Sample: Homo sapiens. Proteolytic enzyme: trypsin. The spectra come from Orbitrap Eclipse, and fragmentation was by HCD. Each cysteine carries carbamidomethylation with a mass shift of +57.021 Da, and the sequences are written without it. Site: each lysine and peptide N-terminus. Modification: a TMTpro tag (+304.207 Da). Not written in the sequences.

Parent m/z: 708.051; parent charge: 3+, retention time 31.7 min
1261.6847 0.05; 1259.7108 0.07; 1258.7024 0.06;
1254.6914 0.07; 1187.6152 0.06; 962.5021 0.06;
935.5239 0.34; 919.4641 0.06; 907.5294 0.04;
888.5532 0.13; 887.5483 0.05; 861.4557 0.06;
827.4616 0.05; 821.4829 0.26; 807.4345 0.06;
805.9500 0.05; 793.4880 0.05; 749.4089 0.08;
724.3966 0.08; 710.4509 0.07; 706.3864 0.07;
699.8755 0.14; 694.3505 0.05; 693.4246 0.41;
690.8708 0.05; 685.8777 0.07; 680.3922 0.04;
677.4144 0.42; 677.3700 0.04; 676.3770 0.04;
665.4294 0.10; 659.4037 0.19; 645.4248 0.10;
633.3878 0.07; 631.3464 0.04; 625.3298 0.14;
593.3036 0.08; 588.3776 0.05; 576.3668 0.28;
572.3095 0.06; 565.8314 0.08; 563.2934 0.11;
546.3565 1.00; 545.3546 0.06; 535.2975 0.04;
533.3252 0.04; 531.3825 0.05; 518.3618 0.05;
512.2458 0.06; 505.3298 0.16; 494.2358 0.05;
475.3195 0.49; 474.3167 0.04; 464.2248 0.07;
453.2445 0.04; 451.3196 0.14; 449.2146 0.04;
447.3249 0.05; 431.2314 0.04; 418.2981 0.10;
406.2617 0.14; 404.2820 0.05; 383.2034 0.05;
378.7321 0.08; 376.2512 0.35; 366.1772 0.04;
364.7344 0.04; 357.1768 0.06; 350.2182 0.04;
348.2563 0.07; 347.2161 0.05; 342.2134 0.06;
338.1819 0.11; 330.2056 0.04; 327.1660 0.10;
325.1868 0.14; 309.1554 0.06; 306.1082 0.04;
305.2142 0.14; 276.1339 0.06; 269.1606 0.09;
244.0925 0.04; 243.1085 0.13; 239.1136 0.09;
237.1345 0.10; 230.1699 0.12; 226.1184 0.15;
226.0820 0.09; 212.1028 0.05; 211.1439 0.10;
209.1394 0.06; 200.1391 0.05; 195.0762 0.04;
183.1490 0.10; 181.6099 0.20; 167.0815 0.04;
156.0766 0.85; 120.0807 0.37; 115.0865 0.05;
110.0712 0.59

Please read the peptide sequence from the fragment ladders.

Precursor (3+) at m/z 708.051: neutral mass 2121.131 Da.

For the y series, read from the C-terminus and start from water plus a proton (19.018):
y1 156.0766: +137.0588 = H
y2 269.1606: +113.0840 = L/I
y3 383.2034: +114.0428 = N
y4 512.2458: +129.0424 = E
y5 625.3298: +113.0840 = L/I
y6 724.3966: +99.0668 = V
y7 861.4557: +137.0591 = H
y8 962.5021: +101.0464 = T
y10 1187.6152: +225.1131 = tentatively P + Q, order unknown
Remainder from the last y ion to MH+: 934.52 = an unread stretch

b series | from N-terminus | start H+ (1.007):
b1 376.2512: +375.2439 = A with the terminal +304.21
b2 475.3195: +99.0683 = V
b3 546.3565: +71.0370 = A
b4 693.4246: +147.0681 = F
b5 821.4829: +128.0583 = Q
b6 935.5239: +114.0410 = N
b 1261.6847: +326.1608 = an unread stretch

That gives AVAFQN<225.1131>THVLENLH; these steps do not settle the rest. Any L could be I.

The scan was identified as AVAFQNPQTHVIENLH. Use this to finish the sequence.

The gap of 225.1131 is PQ, calculated 225.111.
The peptide's calculated mass is 2121.129 Da.

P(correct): 99%
What each peak is: imm. H 110.07, imm. F 120.08, y1 156.08, internal HV-CO 209.14, internal NP 212.10, internal EN-H2O 226.08, internal PQ 226.12, internal HV 237.13, internal TH 239.11, internal QN 243.11, internal EN 244.09, y2 269.16, internal FQ 276.13, whole tag 305.21, internal PQT-H2O 309.16, internal PQT 327.17, internal THV 338.18, a1 348.26, internal HVI 350.22, internal IEN 357.18, y3-NH3 366.18, b1 376.25, y3 383.20, y7²⁺ 431.23, a2 447.32, internal PQTH 464.22, b2 475.32, y4-H2O 494.24, y4 512.25, a3 518.36, b3 546.36, internal PQTHV 563.29, y5 625.33, a4 665.43, internal PQTHVI 676.38, b10-H2O²⁺ 690.87, b4 693.42, b10²⁺ 699.88, y6-H2O 706.39, y6 724.40, b11²⁺ 749.41, a5 793.49, b12²⁺ 805.95, b5 821.48, y7 861.46, a6 907.53, b6 935.52, y8 962.50, y10 1187.62, b9 1261.68